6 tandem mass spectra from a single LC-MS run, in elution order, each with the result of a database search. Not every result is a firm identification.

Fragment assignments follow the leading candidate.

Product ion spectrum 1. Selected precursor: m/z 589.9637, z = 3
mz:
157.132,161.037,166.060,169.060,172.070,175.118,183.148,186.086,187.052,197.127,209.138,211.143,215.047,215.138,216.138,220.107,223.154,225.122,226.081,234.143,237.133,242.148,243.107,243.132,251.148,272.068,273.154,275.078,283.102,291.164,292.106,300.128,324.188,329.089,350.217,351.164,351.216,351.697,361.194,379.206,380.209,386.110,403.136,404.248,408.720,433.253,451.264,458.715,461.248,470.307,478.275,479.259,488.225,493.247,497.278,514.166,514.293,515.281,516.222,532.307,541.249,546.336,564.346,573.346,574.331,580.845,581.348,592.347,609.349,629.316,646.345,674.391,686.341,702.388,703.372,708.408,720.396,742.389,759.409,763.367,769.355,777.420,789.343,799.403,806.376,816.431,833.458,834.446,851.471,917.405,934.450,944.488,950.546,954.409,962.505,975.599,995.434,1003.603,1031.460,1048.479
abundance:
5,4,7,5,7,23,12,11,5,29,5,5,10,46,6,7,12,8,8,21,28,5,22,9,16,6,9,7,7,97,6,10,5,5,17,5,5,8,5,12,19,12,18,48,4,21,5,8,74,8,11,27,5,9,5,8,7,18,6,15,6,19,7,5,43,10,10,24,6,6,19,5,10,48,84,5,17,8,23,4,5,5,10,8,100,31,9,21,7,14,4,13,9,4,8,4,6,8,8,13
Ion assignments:
234.143,y2 +SK
291.164,y3 +G
404.248,y4 +I
532.307,y5 +Q
646.345,y6 +N
703.372,y7 +G
806.376,y8 +C
934.450,y9 +Q
1048.479,y11 +GG
763.367,y15++
243.132,b2 +EI
592.347,b5 +LHV
720.396,b6 +Q
777.420,b7 +G
834.446,b8 +G
962.505,b9 +Q
273.154,y3-H2O
514.293,y5-H2O
515.281,y5-NH3
629.316,y6-NH3
686.341,y7-NH3
789.343,y8-NH3
917.405,y9-NH3
458.715,y9-H2O++
1031.460,y11-NH3
516.222,y11-NH3++
225.122,b2-H2O
574.331,b5-H2O
702.388,b6-H2O
351.697,b6-H2O++
759.409,b7-H2O
380.209,b7-H2O++
816.431,b8-H2O
408.720,b8-H2O++
944.488,b9-H2O
215.138,a2
564.346,a5
161.037,int. CG
172.070,int. GN
186.086,int. QG
209.138,int. HV-CO
223.154,int. LH-CO
237.133,int. HV
242.148,int. QI
243.107,int. NQ
251.148,int. LH
275.078,int. CGN
300.128,int. GNQ
350.217,int. LHV
403.136,int. QCGN
478.275,int. LHVQ
216.138,a2 13C
Best hit: EILHVQGGQCGNQIGSK
Match confidence: secure
Chemical formula: C73H122N24O25S; Calculated monoisotopic mass: 1766.8734 Da; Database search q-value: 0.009

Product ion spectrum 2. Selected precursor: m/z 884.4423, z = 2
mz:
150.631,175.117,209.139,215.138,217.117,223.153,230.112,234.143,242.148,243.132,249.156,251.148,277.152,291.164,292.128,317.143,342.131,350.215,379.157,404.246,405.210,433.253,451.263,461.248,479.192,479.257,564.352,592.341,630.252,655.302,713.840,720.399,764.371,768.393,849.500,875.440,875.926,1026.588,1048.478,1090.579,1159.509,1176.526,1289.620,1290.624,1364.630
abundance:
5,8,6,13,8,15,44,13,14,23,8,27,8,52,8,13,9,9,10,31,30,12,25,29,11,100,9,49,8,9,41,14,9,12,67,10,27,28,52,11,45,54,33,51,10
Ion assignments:
234.143,y2 +SK
291.164,y3 +G
404.246,y4 +I
1048.478,y11
1176.526,y12 +Q
243.132,b2 +EI
592.341,b5 +LHV
720.399,b6 +Q
1364.630,b13
217.117,y2-NH3
1159.509,y12-NH3
215.138,a2
875.440,precursor-H2O++
875.926,precursor-NH3++
350.215,int. LHV
Best hit: EILHVQGGQCGNQIGSK
Match confidence: probable
Chemical formula: C73H122N24O25S; Calculated monoisotopic mass: 1766.8734 Da; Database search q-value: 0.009

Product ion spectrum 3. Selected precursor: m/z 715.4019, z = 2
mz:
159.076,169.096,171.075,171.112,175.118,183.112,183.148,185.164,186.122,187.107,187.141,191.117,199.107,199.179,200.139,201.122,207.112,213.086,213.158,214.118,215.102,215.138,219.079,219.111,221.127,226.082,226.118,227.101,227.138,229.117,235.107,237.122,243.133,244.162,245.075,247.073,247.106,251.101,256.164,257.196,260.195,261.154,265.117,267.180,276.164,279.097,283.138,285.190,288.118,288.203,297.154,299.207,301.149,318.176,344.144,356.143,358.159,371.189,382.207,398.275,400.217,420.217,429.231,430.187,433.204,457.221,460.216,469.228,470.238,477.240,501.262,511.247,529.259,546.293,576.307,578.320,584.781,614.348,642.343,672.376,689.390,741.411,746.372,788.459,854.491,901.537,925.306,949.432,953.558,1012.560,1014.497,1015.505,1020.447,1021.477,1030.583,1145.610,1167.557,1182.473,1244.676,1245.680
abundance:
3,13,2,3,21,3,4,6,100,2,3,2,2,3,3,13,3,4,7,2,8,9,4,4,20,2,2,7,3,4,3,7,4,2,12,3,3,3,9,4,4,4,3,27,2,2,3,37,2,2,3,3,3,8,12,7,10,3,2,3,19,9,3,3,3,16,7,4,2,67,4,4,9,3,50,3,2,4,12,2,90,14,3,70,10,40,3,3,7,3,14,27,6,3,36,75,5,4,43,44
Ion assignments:
175.118,y1 +R
276.164,y2 +T
420.217,y4 +GS
477.240,y5 +G
576.307,y6 +V
689.390,y7 +L
788.459,y8 +V
901.537,y9 +I
1030.583,y10 +E
1145.610,y11 +N[Deamidated]
1244.676,y12 +V
460.216,y5-NH3
185.164,int. IV-CO
187.107,int. VN[Deamidated]-CO
213.158,int. IV
214.118,int. VGG
215.102,int. VN[Deamidated]
215.138,int. EI-CO
243.133,int. EI
245.075,int. N[Deamidated]E
301.149,int. VGGS
344.144,int. VN[Deamidated]E
358.159,int. N[Deamidated]EI
1245.680,y12 13C
Best hit: GQVN[Deamidated]EIVLVGGSTR
Match confidence: probable
Chemical formula: C60H104N18O22; Calculated monoisotopic mass: 1428.7573 Da

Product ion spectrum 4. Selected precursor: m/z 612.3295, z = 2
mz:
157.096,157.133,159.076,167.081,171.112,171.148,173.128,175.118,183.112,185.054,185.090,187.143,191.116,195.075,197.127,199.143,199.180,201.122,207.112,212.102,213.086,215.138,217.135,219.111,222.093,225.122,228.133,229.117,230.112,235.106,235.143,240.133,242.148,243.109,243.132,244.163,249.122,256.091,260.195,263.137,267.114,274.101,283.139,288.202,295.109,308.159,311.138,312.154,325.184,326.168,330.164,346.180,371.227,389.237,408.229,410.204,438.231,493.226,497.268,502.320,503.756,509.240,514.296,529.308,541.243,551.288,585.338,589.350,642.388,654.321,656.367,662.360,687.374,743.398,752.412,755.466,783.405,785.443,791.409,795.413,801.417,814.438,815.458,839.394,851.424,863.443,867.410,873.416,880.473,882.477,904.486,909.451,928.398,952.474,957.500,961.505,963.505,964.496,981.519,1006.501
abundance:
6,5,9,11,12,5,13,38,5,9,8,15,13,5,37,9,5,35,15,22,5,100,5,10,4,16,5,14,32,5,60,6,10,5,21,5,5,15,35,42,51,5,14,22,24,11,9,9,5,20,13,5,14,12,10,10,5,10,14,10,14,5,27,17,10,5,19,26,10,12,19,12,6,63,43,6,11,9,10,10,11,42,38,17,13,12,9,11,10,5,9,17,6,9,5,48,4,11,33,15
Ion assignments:
175.118,y1 +R
288.202,y2 +I
514.296,y4 +PE
585.338,y5 +A
656.367,y6 +A
743.398,y7 +S
814.438,y8 +A
961.505,y9 +F
263.137,b2 +VY
410.204,b3 +F
497.268,y4-NH3
235.143,a2
212.102,int. ASA-H2O
230.112,int. ASA
240.133,int. AAP
Best hit: VYFASAAPEIR
Match confidence: probable
Chemical formula: C57H86N14O16; Calculated monoisotopic mass: 1222.6346 Da; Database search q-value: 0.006

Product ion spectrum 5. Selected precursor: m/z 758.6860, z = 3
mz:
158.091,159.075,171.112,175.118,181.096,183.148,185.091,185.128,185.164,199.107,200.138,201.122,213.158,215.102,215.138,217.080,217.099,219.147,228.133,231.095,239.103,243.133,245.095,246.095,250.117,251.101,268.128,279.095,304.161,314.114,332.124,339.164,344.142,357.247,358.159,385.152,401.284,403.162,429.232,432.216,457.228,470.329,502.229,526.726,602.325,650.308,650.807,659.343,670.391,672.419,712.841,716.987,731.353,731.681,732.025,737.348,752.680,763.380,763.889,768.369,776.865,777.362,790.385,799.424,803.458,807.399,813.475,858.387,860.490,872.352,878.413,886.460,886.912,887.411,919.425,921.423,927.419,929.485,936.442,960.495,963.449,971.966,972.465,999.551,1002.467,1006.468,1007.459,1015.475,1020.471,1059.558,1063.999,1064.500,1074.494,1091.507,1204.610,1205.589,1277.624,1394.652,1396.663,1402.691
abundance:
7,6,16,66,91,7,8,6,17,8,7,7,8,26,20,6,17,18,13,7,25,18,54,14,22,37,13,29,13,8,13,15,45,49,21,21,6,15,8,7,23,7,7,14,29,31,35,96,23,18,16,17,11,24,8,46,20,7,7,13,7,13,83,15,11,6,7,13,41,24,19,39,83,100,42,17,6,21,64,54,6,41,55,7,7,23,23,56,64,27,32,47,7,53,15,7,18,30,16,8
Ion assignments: nothing assigned
Best hit: no confident match

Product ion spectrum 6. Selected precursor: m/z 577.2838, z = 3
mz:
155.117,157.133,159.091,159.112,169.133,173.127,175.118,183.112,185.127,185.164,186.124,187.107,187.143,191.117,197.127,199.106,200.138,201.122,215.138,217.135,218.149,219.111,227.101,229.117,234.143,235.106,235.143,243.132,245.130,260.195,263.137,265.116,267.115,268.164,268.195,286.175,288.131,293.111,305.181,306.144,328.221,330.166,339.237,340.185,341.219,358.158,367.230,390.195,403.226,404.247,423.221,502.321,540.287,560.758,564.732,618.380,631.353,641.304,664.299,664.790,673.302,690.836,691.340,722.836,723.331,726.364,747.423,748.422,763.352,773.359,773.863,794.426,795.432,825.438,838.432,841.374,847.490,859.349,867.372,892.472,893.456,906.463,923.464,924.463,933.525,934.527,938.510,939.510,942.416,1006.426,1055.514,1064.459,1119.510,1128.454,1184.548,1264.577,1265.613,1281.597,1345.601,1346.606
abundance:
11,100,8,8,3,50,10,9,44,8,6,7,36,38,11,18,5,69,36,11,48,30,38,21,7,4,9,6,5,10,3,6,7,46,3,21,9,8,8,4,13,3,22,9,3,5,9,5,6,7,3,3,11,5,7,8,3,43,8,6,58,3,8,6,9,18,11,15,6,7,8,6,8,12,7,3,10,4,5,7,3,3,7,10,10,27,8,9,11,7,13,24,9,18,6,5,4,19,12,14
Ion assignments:
218.149,y2 +AK
1006.426,y8
1119.510,y9 +L
1345.601,y11 +PE
673.302,y11++
722.836,y12++ +V
773.359,y13++ +T
185.127,b2 +AL
286.175,b3 +T
200.138,y2-H2O
201.122,y2-NH3
841.374,y7-CH4SO
1055.514,y9-CH4SO
1184.548,y10-CH4SO
1281.597,y11-CH4SO
641.304,y11-CH4SO++
664.299,y11-H2O++
664.790,y11-NH3++
690.836,y12-CH4SO++
268.164,b3-H2O
367.230,b4-H2O
157.133,a2
340.185,int. PEL
723.331,y12++ 13C
773.863,y13++ 13C
1346.606,y11 13C
Best hit: ALTVPELTQQM[Oxidation]FDAK + a sodium ion in place of a proton (+21.982 Da) (site open)
Match confidence: outside chance

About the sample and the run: Digestion enzyme: trypsin. The spectra were recorded on Q Exactive.